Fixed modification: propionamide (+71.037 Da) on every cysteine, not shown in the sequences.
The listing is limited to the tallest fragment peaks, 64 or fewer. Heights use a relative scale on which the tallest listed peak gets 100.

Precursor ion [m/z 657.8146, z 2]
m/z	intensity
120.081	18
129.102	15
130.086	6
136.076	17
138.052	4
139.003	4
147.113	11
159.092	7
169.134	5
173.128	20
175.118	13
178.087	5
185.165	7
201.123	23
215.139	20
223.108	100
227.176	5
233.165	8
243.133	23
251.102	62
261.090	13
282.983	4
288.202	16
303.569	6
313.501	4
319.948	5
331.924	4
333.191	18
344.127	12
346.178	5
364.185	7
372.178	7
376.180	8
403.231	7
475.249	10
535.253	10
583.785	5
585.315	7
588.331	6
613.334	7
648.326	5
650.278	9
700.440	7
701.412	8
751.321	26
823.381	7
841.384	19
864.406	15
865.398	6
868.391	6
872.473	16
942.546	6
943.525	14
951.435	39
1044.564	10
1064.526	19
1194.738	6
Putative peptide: SYLSLTDSDWK - almost certain, 99%
Modifications: none | Precursor mass error: +0.5 ppm | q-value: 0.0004 | Termini: one end was not made by the enzyme
Peak labels: 129.102 -> y1-H2O; 130.086 -> y1-NH3; 136.076 -> imm Y; 147.113 -> y1; 159.092 -> imm W; 173.128 -> int(LS-CO); 201.123 -> int(LS); 215.139 -> int(LT); 223.108 -> a2; 251.102 -> b2; 333.191 -> y2; 346.178 -> b3-H2O; 364.185 -> b3; 535.253 -> y4; 650.278 -> y5; 751.321 -> y6; 864.406 -> y7; 951.435 -> y8; 1064.526 -> y9

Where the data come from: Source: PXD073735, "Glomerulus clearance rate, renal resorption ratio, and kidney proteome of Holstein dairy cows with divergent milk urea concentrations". Organism(s): Bos taurus. For digestion, trypsin was used. Instrument | Q Exactive HF.